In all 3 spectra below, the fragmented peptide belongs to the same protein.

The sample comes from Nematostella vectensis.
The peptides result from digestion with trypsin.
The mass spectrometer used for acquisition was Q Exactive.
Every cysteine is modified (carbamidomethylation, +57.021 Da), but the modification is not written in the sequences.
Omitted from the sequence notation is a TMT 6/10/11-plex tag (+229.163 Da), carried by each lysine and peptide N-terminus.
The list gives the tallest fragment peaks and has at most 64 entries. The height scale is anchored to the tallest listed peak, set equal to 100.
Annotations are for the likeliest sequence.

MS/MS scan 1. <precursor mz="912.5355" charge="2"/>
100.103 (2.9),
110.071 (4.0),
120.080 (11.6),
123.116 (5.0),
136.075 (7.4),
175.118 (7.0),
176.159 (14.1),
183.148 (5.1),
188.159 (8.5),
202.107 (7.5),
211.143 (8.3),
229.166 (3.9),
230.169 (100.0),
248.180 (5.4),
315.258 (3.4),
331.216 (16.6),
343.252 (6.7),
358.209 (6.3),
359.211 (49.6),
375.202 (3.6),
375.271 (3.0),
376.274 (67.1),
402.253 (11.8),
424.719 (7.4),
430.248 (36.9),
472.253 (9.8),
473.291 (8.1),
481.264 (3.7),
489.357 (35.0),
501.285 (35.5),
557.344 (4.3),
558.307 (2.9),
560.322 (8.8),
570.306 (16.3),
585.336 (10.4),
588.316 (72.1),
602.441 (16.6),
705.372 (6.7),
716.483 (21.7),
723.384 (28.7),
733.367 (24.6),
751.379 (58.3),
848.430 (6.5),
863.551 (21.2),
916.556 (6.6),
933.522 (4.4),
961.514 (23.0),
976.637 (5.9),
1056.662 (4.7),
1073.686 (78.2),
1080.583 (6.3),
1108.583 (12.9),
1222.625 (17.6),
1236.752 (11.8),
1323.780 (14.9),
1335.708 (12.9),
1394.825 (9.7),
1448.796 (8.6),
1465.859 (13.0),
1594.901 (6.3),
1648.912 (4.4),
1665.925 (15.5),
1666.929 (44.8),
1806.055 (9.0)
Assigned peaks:
y1 +K 376.27
y2 +L 489.36
y3 +L 602.44
y4 +N 716.48
y5 +F 863.55
y6 +L 976.64
y7 +P 1073.69
y8 +Y 1236.75
y9 +S 1323.78
y10 +A 1394.83
y11 +A 1465.86
b1 +E 359.21
b2 +A 430.25
b3 +A 501.29
b4 +S 588.32
b5 +Y 751.38
b6 +P 848.43
b7 +L 961.51
b8 +F 1108.58
b9 +N 1222.63
b10 +L 1335.71
b11 +L 1448.80
y7-NH3 1056.66
b4-H2O 570.31
b5-H2O 733.37
a1 331.22
a2 402.25
a3 473.29
a4 560.32
a5 723.38
a7 933.52
a8 1080.58
internal PL-CO 183.15
internal PL 211.14
internal PLF 358.21
internal LFN 375.20
internal PLFN 472.25
internal PLFNL 585.34
Imm-F 120.08
Imm-Y 136.08
tag ion 230.17
Interpretation: EAASYPLFNLLK
Posterior probability: 99%

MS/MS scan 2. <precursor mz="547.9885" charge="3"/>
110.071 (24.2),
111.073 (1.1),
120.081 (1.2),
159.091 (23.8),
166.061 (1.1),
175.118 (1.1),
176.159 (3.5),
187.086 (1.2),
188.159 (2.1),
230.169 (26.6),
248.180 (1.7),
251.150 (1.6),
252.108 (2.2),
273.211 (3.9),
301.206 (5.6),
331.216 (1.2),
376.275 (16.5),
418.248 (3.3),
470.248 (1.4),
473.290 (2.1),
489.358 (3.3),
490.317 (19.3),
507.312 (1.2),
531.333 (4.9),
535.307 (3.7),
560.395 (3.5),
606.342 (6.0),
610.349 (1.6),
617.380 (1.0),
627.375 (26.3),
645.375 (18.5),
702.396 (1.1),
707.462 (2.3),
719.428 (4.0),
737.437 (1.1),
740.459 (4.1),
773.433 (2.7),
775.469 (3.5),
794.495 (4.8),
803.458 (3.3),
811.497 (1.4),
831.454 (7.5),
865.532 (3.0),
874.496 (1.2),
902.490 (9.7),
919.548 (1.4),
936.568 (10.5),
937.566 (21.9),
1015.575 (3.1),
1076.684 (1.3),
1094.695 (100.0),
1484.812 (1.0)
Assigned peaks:
y1 +K 376.28
y2 +N 490.32
y3 +H 627.38
y4 +I 740.46
y5 +A 811.50
b1 +T 331.22
b2 +S 418.25
b3 +I 531.33
b4 +N 645.38
b5 +W 831.45
b6 +A 902.49
b7 +I 1015.58
y2-NH3 473.29
y3-NH3 610.35
a4 617.38
a5 803.46
a6 874.50
internal IH 251.15
internal HN 252.11
Imm-H 110.07
Imm-W 159.09
tag ion 230.17
Imm-H 13C 111.07
Interpretation: TSINWAIHNK
Posterior probability: 99%

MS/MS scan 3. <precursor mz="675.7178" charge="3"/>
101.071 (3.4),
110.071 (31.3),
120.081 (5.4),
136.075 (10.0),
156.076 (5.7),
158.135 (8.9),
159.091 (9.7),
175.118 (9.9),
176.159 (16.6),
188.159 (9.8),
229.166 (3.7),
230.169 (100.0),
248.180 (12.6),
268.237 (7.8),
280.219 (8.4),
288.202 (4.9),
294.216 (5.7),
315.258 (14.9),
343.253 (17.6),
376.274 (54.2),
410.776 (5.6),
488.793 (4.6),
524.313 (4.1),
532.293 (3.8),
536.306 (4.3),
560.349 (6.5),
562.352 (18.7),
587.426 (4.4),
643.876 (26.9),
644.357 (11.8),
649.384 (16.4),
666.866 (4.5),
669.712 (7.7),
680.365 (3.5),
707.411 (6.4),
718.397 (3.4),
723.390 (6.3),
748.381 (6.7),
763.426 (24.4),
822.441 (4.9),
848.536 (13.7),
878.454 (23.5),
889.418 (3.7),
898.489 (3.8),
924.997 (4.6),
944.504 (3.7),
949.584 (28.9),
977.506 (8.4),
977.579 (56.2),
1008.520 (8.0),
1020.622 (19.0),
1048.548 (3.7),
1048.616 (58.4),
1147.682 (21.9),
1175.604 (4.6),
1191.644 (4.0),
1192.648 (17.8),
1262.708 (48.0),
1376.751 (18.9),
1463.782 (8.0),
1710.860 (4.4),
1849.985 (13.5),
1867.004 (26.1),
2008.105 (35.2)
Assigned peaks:
y1 +K 376.27
y2 +W 562.35
y3 +S 649.38
y4 +N 763.43
y5 +D 878.45
b1 +K 587.43
b1++ 294.22
b3 +FN 848.54
b4 +E 977.58
b5 +A 1048.62
b6 +V 1147.68
b7 +D 1262.71
b8 +N 1376.75
b9 +S 1463.78
b8-NH3++ 680.37
b9-H2O++ 723.39
a4 949.58
a5 1020.62
prec-H2O+++ 669.71
Imm-F 120.08
Imm-W 159.09
tag ion 230.17
Interpretation: KFNEAVDNSWK
Posterior probability: 99%

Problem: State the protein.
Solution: phosphatidylinositol 3-kinase (NEMVEDRAFT_v1g242402, A7S2J3).

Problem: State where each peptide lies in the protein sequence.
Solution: EAASYPLFNLLK (51-62), KFNEAVDNSWK (1016-1026), TSINWAIHNK (1027-1036).

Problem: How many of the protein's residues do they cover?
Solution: 33 of its 1041 residues (3%).